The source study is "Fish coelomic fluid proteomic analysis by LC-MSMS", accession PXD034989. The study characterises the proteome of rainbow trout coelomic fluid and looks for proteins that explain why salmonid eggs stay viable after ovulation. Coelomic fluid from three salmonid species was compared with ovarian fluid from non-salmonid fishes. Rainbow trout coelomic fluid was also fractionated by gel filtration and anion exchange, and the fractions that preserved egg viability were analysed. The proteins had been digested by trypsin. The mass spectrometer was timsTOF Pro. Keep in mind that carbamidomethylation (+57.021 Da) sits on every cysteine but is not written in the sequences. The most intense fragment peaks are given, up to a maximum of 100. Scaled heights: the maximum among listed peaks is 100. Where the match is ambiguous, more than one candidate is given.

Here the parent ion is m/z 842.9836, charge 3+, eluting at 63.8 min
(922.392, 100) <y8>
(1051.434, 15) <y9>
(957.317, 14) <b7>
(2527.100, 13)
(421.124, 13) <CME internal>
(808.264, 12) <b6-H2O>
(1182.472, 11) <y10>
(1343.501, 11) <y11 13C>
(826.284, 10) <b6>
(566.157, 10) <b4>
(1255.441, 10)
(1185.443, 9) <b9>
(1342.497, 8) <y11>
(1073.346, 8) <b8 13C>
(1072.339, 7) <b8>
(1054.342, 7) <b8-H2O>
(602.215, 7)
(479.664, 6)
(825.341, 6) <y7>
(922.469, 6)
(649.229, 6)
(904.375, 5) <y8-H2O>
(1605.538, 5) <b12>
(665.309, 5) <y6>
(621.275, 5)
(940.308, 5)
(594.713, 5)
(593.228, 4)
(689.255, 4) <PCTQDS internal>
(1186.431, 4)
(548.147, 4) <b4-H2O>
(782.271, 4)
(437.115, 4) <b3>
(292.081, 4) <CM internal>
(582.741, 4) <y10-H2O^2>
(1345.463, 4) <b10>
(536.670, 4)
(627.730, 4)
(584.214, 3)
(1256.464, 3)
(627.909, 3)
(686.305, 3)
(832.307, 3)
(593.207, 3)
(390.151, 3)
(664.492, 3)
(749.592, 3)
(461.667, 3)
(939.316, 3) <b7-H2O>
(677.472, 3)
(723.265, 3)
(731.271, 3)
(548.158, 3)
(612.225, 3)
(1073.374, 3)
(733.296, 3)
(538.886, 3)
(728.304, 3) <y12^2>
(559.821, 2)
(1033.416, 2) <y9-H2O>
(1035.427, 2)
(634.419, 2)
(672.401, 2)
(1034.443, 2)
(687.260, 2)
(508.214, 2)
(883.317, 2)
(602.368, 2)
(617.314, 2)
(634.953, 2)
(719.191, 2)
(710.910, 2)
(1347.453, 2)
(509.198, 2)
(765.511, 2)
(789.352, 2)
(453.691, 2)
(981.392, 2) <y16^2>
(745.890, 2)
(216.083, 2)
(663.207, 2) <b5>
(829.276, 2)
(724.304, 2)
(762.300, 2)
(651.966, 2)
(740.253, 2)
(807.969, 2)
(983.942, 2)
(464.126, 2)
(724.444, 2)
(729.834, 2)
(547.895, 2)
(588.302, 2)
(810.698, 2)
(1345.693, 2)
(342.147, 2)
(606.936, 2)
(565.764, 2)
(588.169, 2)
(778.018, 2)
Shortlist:
1. ECM[+15.9949]EPYMDLCMEPCTQDSSK 0.99
Mods: oxidation on M3; Chemical formula: C99H155N25O40S6; Error: +4.0 ppm